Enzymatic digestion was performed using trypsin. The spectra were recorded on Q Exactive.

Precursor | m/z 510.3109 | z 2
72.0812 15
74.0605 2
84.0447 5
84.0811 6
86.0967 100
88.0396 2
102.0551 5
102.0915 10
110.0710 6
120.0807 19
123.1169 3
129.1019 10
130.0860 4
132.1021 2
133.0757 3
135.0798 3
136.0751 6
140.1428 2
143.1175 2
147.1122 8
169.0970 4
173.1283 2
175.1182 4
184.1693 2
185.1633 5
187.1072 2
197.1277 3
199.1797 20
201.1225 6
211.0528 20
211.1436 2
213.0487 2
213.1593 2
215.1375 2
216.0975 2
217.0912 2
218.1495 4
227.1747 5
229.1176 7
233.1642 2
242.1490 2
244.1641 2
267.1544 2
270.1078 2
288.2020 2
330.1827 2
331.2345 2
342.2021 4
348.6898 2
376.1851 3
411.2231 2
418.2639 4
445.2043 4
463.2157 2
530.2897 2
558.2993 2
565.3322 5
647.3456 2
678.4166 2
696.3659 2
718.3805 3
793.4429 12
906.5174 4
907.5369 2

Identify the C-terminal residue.
K, lysine.

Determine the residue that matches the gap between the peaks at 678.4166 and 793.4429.
It works out to 115.0263, which fits aspartate (D) (residue mass 115.0269).

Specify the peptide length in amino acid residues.
It contains 9 residues.

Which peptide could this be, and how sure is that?
ILDLFSLAK (prob. 99%)

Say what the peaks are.
imm K-NH3 at 84.0811, imm L/I at 86.0967, imm D at 88.0396, imm F at 120.0807, y1-H2O at 129.1019, y1-NH3 at 130.0860, y1 at 147.1122, a2 at 199.1797, y2-NH3 at 201.1225, y2 at 218.1495, b2 at 227.1747, LD internal at 229.1176, y3 at 331.2345, b3 at 342.2021, DLF internal at 376.1851, y4 at 418.2639, DLFS internal at 463.2157, y5 at 565.3322, y6 at 678.4166, y7 at 793.4429

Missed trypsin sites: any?
Count: 0.

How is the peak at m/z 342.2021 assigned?
For m/z 342.2021, the assignment is b3: the first 3 residues (ILD), charge 1+.

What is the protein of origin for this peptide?
Lysine-specific demethylase 5D (kdm5c, B0S6L0), residues 109 to 117.